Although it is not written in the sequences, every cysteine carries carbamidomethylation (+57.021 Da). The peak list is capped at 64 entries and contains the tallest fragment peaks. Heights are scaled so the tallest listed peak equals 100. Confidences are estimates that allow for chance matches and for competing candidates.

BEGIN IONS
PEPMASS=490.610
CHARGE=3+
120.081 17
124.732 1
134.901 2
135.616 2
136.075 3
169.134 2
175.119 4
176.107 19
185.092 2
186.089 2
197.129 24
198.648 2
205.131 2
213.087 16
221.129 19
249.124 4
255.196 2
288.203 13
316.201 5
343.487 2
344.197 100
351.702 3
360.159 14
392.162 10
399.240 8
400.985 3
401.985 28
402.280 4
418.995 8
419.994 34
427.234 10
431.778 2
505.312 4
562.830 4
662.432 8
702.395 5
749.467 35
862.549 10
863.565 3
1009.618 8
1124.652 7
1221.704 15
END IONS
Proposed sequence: FTPDFISFLVKR
Reliability: 99%
Mods: none; Formula: C72H108N16O17; Backbone bonds with an ion: 8 of 11; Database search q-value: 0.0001; Protein match: Peflin isoform X1 (LOC113504495, A0A7E5WR39); Residues: 283-294; Stretches of unproven order: F1-T2, F8-L9, V10-K11
Fragment matches: imm(F) = 120.081 | y1 = 175.119 | a2 = 221.129 | b2 = 249.124 | y3 = 402.280 | y7²⁺ = 431.778 | y8²⁺ = 505.312 | y9²⁺ = 562.830 | y5 = 662.432 | y6 = 749.467 | y7 = 862.549 | y8 = 1009.618 | y9 = 1124.652 | y10 = 1221.704

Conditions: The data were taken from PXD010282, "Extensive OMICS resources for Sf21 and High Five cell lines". The study covers Spodoptera frugiperda and Trichoplusia ni. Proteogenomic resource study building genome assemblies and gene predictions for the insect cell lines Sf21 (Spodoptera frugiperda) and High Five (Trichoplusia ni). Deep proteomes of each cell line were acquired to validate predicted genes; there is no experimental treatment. Sample details: strain: High Five; material: cells; extract: tryptic peptides, high pH reversed-phase prefractionated; method: MaxQuant Andromeda peak list, HCD FTMS. The digesting enzyme was trypsin. Peaks come from MaxQuant's processed lists, in which most multiply charged fragments are given as 1+.